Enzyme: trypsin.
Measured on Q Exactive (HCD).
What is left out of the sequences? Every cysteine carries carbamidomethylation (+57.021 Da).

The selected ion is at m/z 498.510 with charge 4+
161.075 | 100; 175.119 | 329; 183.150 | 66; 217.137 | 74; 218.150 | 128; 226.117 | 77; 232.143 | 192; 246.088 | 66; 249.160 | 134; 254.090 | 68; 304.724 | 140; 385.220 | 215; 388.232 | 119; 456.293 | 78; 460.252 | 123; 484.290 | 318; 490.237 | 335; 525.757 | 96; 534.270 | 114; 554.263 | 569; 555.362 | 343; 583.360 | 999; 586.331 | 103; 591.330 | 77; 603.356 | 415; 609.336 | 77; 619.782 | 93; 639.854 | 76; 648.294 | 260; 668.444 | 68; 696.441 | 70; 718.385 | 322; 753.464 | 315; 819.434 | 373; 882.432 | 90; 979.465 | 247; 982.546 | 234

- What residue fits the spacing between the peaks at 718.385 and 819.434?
  The gap amounts to 101.049; the matching residue is threonine (T) at residue mass 101.048.

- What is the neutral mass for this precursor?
  First m/z − 1.00728, then × 4: 1990.011 Da.

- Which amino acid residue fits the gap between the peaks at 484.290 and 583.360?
  Taking the difference yields 99.070, in agreement with valine (V), residue mass 99.068.

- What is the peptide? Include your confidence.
  LRDVVIGMGACTDSKVNR
P(correct): 99%

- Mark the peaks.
  583.360 b5 | 554.263 y10(2+) | 603.356 y5 | 819.434 y7 | 555.362 a5 | 490.237 y8(2+) | 175.119 y1 | 718.385 y6 | 484.290 b4 | 753.464 b7 | 648.294 y12(2+) | 979.465 y8 | 385.220 b3 | 388.232 y3 | 586.331 y5-NH3 | 525.757 y9(2+) | 619.782 y11(2+) | 456.293 a4 | 696.441 b6 | 668.444 a6

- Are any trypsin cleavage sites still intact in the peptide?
  Yes: after R2 and K15 (2 in all).

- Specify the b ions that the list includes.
  b3, b4, b5, b6 and b7.

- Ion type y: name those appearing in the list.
  y1, y3, y5, y6, y7, y8, y9, y10, y11 and y12.

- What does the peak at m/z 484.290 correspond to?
  The ion b4 accounts for m/z 484.290: the first 4 residues (LRDV), charge 1+.